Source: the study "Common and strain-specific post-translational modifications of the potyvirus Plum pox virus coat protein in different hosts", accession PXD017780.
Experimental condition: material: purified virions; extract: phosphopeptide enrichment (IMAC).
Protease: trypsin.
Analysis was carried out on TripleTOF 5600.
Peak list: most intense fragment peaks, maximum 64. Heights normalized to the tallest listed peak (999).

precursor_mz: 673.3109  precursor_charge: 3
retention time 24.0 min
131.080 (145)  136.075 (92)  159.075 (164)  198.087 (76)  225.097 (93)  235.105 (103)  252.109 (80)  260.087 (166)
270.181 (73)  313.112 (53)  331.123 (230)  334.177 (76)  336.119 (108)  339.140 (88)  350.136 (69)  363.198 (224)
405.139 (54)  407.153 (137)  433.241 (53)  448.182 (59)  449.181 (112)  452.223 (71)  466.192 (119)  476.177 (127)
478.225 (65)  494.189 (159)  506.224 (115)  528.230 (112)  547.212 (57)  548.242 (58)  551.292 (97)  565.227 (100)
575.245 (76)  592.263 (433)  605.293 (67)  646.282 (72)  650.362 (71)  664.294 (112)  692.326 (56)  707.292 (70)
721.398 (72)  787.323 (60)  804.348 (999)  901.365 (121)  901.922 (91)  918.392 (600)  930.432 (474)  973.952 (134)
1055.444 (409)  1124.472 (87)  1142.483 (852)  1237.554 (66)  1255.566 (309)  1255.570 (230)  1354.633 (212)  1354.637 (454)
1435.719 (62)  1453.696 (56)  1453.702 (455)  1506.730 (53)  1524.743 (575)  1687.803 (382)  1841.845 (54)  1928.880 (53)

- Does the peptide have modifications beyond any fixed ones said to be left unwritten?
  No modifications to list.

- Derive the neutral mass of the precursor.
  The expression (m/z − 1.00728) × 3 evaluates to 2016.911 Da.

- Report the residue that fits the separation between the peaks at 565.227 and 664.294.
  The observed gap, 99.067, agrees with the residue mass of valine (V), 99.068.

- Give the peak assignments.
  363.20 -> y3 +TSR, 478.23 -> y4 +D, 592.26 -> y5 +N, 707.29 -> y6 +D, 804.35 -> y7 +P, 918.39 -> y8 +N, 1055.44 -> y9 +H, 528.23 -> y9++, 1142.48 -> y10 +S, 1255.57 -> y11 +I, 1354.63 -> y12 +V, 1453.70 -> y13 +V, 1524.74 -> y14 +A, 1687.80 -> y15 +Y, 901.92 -> y16++ +D, 930.43 -> y17++ +G, 973.95 -> y18++ +S, 159.08 -> b2 +AS, 331.12 -> b4 +GD, 494.19 -> b5 +Y, 565.23 -> b6 +A, 664.29 -> b7 +V, 575.25 -> y5-NH3, 787.32 -> y7-NH3, 901.37 -> y8-NH3, 1124.47 -> y10-H2O, 1237.55 -> y11-H2O, 1506.73 -> y14-H2O, 1841.85 -> y17-H2O, 1928.88 -> y18-H2O, 198.09 -> b3-H2O, 313.11 -> b4-H2O, 476.18 -> b5-H2O, 547.21 -> b6-H2O, 646.28 -> b7-H2O, 131.08 -> a2, 466.19 -> a5, 225.10 -> int SH, 235.11 -> int YA, 252.11 -> int HN, 260.09 -> int SGD, 270.18 -> int AVV, 334.18 -> int YAV, 336.12 -> int GDY, 339.14 -> int SHN, 350.14 -> int DYA, 407.15 -> int GDYA, 433.24 -> int YAVV, 452.22 -> int ISHN, 136.08 -> Imm-Y

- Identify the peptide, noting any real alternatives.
  ASGDYAVVISHNPDNDTSR
Est. probability: 99%

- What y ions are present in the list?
  y3, y4, y5, y6, y7, y8, y9, y10, y11, y12, y13, y14, y15, y16, y17 and y18.